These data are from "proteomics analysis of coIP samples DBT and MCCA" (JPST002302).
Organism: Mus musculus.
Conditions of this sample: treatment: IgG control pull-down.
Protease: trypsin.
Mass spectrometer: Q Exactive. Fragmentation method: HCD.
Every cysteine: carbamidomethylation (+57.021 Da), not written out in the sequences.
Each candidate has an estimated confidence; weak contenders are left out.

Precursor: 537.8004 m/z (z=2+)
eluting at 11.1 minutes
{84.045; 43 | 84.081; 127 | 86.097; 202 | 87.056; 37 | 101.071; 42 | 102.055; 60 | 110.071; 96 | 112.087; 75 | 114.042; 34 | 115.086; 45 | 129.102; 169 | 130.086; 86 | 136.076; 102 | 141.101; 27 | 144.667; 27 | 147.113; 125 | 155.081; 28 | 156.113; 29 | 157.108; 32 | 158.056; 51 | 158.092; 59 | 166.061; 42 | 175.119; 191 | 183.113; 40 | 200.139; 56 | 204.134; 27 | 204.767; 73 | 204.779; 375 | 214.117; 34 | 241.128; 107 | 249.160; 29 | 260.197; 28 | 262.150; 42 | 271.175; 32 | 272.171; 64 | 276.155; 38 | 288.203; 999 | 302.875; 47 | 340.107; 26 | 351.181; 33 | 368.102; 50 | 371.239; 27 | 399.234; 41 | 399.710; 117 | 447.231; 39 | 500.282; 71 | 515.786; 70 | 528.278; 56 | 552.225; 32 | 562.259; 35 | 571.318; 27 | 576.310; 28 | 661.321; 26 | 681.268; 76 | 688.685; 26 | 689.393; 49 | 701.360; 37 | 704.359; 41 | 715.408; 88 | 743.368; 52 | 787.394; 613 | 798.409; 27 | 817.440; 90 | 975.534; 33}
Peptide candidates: {"TRLETADLR": 0.95}
Chemical formula: C44H79N15O16
Monoisotopic mass: 1073.5829 Da
Precursor error: +3.1 ppm
Share of listed intensity explained: 49%
Cleavages seen: 5 of 8
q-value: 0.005
Protein: Laminin subunit alpha-2 (Lama2, Q60675)
Residues: 1996-2004
Neutral mass: 1073.586 Da
What each peak is:
{84.045; 43 (imm(E-18)) | 84.081; 127 (?) | 86.097; 202 (imm(L/I)) | 87.056; 37 (?) | 101.071; 42 (?) | 102.055; 60 (imm(E)) | 110.071; 96 (?) | 112.087; 75 (imm(R-17)) | 114.042; 34 (?) | 115.086; 45 (?) | 129.102; 169 (?) | 130.086; 86 (?) | 136.076; 102 (?) | 141.101; 27 (?) | 144.667; 27 (?) | 147.113; 125 (?) | 155.081; 28 (?) | 156.113; 29 (?) | 157.108; 32 (y1-18) | 158.056; 51 (?) | 158.092; 59 (y1-17) | 166.061; 42 (?) | 175.119; 191 (y1) | 183.113; 40 (?) | 200.139; 56 (?) | 204.134; 27 (?) | 204.767; 73 (?) | 204.779; 375 (?) | 214.117; 34 (?) | 241.128; 107 (b2-17) | 249.160; 29 (?) | 260.197; 28 (?) | 262.150; 42 (?) | 271.175; 32 (y2-17) | 272.171; 64 (?) | 276.155; 38 (?) | 288.203; 999 (y2) | 302.875; 47 (?) | 340.107; 26 (?) | 351.181; 33 (?) | 368.102; 50 (?) | 371.239; 27 (b3) | 399.234; 41 (RLE internal) | 399.710; 117 (?) | 447.231; 39 (?) | 500.282; 71 (b4) | 515.786; 70 (?) | 528.278; 56 (?) | 552.225; 32 (?) | 562.259; 35 (?) | 571.318; 27 (?) | 576.310; 28 (?) | 661.321; 26 (?) | 681.268; 76 (?) | 688.685; 26 (?) | 689.393; 49 (?) | 701.360; 37 (?) | 704.359; 41 (y6) | 715.408; 88 (?) | 743.368; 52 (?) | 787.394; 613 (b7) | 798.409; 27 (?) | 817.440; 90 (y7) | 975.534; 33 (?)}